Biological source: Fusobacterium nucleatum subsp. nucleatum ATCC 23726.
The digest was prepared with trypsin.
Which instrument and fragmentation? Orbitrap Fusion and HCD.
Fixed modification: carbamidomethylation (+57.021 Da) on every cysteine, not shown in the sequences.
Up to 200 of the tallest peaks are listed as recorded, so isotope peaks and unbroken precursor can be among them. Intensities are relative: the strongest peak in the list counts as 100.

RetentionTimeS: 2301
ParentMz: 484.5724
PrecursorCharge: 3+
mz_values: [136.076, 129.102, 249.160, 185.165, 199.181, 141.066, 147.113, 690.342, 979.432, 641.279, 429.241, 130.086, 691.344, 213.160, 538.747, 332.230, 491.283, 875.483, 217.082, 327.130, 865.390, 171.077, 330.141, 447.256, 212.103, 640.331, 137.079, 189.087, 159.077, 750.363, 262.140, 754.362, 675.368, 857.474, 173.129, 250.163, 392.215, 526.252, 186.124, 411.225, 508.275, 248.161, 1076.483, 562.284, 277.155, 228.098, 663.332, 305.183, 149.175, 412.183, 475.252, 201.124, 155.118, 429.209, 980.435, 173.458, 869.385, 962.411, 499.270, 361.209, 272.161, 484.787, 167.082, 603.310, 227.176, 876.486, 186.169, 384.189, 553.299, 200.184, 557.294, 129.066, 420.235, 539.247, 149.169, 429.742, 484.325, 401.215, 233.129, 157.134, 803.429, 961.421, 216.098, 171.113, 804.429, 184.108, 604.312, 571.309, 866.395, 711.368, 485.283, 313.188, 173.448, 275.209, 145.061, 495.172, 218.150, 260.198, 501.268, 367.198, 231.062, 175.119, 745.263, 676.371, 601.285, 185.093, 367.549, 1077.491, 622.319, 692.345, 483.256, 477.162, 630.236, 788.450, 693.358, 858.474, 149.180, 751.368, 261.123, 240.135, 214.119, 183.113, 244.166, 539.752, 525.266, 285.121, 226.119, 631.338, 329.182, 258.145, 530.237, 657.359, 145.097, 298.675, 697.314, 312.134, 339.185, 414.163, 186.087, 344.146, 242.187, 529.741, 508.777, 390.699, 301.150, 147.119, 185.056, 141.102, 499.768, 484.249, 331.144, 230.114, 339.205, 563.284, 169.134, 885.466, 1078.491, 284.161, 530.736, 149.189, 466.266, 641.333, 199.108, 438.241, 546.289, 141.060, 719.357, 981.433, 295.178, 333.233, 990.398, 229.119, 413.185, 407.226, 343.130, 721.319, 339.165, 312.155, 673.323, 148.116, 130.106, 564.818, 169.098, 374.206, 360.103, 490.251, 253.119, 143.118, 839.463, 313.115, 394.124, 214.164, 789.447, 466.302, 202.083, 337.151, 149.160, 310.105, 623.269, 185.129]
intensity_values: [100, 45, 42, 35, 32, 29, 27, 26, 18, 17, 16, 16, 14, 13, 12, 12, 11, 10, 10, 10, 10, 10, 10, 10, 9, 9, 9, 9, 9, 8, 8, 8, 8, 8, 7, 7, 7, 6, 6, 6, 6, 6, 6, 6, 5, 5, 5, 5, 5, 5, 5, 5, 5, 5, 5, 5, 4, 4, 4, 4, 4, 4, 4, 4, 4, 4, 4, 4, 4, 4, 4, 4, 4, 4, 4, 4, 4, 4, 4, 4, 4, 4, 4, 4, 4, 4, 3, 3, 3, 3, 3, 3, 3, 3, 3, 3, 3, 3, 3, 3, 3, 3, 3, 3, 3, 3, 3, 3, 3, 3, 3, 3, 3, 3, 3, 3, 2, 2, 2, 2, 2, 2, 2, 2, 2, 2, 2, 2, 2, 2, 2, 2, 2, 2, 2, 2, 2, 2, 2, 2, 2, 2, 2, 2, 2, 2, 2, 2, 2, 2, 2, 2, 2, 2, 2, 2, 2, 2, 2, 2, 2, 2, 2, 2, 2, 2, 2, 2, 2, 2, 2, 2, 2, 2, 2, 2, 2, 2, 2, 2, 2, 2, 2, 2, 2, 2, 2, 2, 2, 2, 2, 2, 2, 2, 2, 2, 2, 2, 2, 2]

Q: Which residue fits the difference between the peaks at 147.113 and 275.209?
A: Delta = 128.096; match: lysine (K) (residue mass 128.095).

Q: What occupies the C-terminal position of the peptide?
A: K (lysine).

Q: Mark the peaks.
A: y1-H2O at 129.102; y1-NH3 at 130.086; y1-H2O isotope at 130.106; Imm-Y at 136.076; Imm-Y isotope at 137.079; y1 at 147.113; y1 isotope at 148.116; a2 at 185.165; a2 isotope at 186.169; b2 at 213.160; b2 isotope at 214.164; y2 at 275.209; internal DGK at 301.150; internal PND at 327.130; y3 at 332.230; y3 isotope at 333.233; internal LYP at 374.206; internal PNDS at 414.163; y4 at 447.256; y10-H2O 2+ at 529.741; y10-NH3 2+ at 530.237; y10-NH3 2+ isotope at 530.736; y10 2+ at 538.747; y10 2+ isotope at 539.247; y10 2+ 2nd isotope at 539.752; y5 at 562.284; y5 isotope at 563.284; internal PNDSTD at 630.236; y6 at 663.332; y7 at 750.363; y7 isotope at 751.368; y8 at 865.390; y8 isotope at 866.395; y9-H2O at 961.421; y9-NH3 at 962.411; y9 at 979.432; y9 isotope at 980.435; y9 2nd isotope at 981.433; y10 at 1076.483; y10 isotope at 1077.491; y10 2nd isotope at 1078.491

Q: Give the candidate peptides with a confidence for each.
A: VLYPNDSTDDGKK [confident, 99%]
Likely co-fragmented peptide: YLSGANVDK [z=2] - y2 at 262.140; b2 at 277.155; y3 at 361.209; y4 at 475.252; y5 at 546.289; y6 at 603.310; y7 at 690.342; y8 at 803.429